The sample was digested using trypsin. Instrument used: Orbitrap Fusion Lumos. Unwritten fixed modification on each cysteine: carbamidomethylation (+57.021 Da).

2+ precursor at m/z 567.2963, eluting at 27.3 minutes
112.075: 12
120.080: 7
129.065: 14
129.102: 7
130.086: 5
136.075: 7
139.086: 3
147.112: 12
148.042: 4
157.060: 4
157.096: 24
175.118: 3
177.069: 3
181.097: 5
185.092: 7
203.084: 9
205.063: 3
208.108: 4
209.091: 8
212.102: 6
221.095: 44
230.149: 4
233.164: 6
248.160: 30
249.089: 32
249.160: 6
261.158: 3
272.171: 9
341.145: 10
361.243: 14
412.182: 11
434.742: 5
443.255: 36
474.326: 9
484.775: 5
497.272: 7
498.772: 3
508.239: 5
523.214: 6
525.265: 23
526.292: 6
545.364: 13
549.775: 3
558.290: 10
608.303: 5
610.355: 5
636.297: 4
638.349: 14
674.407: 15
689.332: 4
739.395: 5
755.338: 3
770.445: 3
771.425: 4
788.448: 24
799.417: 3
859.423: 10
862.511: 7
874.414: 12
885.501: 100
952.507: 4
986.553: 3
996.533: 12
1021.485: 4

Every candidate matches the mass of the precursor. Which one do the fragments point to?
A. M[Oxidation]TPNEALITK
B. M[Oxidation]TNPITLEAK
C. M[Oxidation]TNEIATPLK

It is A, M[Oxidation]TPNEALITK. Compare the matched b and y ions: 11 for A, 6 for B and 6 for C.

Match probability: 99%
Peak identities: 129.10 -> y1-18; 130.09 -> y1-17; 147.11 -> y1; 185.09 -> b2-64; 212.10 -> int(PN); 221.10 -> a2; 230.15 -> y2-18; 248.16 -> y2; 249.09 -> b2; 341.15 -> int(PNE); 361.24 -> y3; 412.18 -> int(PNEA); 434.74 -> y8-17^2; 443.26 -> y8^2; 474.33 -> y4; 484.78 -> y9-18^2; 525.27 -> int(PNEAL); 545.36 -> y5; 558.29 -> precursor-18^2; 638.35 -> int(PNEALI); 674.41 -> y6; 755.34 -> b7-18; 770.45 -> y7-18; 771.43 -> y7-17; 788.45 -> y7; 885.50 -> y8; 986.55 -> y9